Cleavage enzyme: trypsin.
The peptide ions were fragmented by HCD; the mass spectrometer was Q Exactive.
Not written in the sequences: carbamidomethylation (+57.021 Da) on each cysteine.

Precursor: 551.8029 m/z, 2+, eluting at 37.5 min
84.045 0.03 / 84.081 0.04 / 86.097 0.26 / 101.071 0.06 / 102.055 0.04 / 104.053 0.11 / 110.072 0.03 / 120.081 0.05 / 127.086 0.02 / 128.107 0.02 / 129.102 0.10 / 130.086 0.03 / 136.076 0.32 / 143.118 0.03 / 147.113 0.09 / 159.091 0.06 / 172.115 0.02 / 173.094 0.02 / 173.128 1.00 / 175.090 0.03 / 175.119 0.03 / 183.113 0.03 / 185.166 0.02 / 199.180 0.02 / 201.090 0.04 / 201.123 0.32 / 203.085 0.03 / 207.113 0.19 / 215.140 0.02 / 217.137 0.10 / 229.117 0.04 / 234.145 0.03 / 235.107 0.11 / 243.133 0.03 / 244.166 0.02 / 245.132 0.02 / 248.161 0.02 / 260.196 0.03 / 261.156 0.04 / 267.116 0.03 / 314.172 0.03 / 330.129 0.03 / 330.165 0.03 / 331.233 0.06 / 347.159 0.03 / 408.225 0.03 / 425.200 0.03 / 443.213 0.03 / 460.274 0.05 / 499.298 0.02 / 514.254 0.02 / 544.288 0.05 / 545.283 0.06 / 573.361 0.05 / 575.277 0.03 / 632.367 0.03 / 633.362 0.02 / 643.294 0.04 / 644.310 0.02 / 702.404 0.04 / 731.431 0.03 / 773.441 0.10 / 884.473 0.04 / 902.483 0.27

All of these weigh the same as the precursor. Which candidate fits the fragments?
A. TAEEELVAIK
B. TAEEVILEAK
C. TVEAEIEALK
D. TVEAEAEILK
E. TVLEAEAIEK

Best fit: C
How many b and y ions match? 4 for A, 4 for B, 10 for C, 8 for D and 4 for E.

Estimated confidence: 99%
Interpreted peaks:
147.113 → y1
260.196 → y2
331.233 → y3
460.274 → y4
573.361 → y5
702.404 → y6
773.441 → y7
902.483 → y8
201.123 → b2
330.165 → b3
129.102 → y1-H2O
130.086 → y1-NH3
884.473 → y8-H2O
183.113 → b2-H2O
173.128 → a2
215.140 → int(EI-CO)
229.117 → int(VE)
243.133 → int(EI)
314.172 → int(AEI)
330.129 → int(EAE)
443.213 → int(EAEI)
84.045 → E-H2O immonium
84.081 → K-NH3 immonium
86.097 → L/I immonium
102.055 → E immonium